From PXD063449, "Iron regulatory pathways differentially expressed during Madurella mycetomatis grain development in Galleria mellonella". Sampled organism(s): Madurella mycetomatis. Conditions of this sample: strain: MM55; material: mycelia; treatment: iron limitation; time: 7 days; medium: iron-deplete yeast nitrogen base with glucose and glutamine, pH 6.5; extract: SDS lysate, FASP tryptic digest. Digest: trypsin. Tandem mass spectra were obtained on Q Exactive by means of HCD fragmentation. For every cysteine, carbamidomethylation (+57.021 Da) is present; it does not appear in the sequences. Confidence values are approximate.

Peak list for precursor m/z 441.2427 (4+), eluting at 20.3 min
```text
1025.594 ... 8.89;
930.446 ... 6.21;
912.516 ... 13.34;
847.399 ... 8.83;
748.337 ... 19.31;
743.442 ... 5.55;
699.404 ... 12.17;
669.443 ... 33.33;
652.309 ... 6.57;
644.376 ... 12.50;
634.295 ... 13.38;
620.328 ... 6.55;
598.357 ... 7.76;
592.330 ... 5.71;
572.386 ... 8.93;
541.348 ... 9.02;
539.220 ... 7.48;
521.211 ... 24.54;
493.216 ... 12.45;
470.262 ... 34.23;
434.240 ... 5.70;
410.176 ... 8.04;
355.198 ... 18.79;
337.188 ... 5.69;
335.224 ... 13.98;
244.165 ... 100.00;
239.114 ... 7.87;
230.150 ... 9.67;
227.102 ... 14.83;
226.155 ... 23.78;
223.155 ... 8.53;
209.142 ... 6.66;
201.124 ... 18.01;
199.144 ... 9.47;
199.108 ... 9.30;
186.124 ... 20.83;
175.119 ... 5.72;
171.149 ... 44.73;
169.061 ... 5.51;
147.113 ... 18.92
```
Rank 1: VVEGNTHINVTKPEPK
Confidence: confident, 99%
Close rivals: n/a
Chemical formula: C77H128N22O25 | Error: -0.2 ppm | Matched intensity: 59% | Backbone bonds with an ion: 8 of 15 | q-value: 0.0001 | Taxon: Madurella mycetomatis
Interpreted peaks: 147.113: y1 | 171.149: a2 | 199.108: PE-CO internal | 199.144: b2 | 201.124: VT internal | 226.155: y2-H2O | 227.102: PE internal | 230.150: TK internal | 239.114: TH internal | 244.165: y2 | 355.198: y3-H2O | 410.176: GNTH internal | 470.262: y4 | 598.357: y5 | 699.404: y6 | 912.516: y8 | 1025.594: y9